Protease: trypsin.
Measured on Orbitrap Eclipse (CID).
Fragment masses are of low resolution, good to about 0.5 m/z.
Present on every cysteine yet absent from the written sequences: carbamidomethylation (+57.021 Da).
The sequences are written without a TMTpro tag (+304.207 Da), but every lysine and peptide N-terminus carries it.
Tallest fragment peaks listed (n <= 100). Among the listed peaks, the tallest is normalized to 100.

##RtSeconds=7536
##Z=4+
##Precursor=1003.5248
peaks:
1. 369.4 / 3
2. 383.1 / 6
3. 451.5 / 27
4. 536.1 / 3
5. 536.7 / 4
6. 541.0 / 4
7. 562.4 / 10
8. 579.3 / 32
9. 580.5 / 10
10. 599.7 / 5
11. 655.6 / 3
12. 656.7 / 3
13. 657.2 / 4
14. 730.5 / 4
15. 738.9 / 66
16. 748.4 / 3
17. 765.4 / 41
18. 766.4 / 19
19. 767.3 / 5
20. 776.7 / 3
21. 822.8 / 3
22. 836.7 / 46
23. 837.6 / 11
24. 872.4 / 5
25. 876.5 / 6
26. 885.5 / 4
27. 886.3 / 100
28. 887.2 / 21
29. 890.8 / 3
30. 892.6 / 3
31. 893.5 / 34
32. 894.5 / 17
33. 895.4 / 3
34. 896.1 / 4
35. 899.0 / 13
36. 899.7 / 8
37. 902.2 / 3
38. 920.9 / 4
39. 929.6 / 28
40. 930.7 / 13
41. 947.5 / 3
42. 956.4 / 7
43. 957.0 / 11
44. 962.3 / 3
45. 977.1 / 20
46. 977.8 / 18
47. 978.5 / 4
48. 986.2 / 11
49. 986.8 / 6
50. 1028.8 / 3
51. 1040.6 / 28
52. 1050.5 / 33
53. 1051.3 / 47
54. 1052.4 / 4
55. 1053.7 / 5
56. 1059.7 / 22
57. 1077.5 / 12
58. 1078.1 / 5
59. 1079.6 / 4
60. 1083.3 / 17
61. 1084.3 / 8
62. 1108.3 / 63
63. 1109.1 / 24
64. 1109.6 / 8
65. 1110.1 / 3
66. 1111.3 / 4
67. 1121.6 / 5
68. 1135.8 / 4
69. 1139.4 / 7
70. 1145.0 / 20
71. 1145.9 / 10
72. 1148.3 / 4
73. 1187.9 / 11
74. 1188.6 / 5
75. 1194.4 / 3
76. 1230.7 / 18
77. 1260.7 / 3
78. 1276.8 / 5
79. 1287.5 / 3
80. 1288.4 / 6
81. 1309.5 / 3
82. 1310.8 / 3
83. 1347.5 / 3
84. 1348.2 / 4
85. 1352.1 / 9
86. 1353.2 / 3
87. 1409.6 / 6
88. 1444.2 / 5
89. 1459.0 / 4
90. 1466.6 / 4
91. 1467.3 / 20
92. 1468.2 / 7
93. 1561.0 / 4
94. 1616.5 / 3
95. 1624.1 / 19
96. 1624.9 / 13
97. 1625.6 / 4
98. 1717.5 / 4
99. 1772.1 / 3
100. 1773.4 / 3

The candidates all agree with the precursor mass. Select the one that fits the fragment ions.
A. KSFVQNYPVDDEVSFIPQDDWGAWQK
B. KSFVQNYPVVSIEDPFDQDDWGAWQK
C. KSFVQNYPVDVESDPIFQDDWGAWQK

Option B: KSFVQNYPVVSIEDPFDQDDWGAWQK. Matches (b and y ions) = 22 for A, 29 for B and 23 for C.

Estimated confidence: 0.99
Marked peaks: 451.5 -> y1+ | 562.4 -> y2-NH3+ | 579.3 -> y2+ | 580.5 -> y2+ 13C | 738.9 -> b7++ | 765.4 -> y3+ | 766.4 -> y3+ 13C | 836.7 -> b9++ or y4+ | 876.5 -> y5-NH3+ | 886.3 -> b10++ | 893.5 -> y5+ | 894.5 -> y5+ 13C | 899.0 -> y12++ | 929.6 -> b11++ | 956.4 -> y13++ | 986.2 -> b12++ | 1050.5 -> b13++ | 1053.7 -> b4-NH3+ | 1077.5 -> y15++ | 1079.6 -> y6+ | 1108.3 -> b14++ | 1309.5 -> y8+ | 1352.1 -> b18++ | 1624.1 -> b23++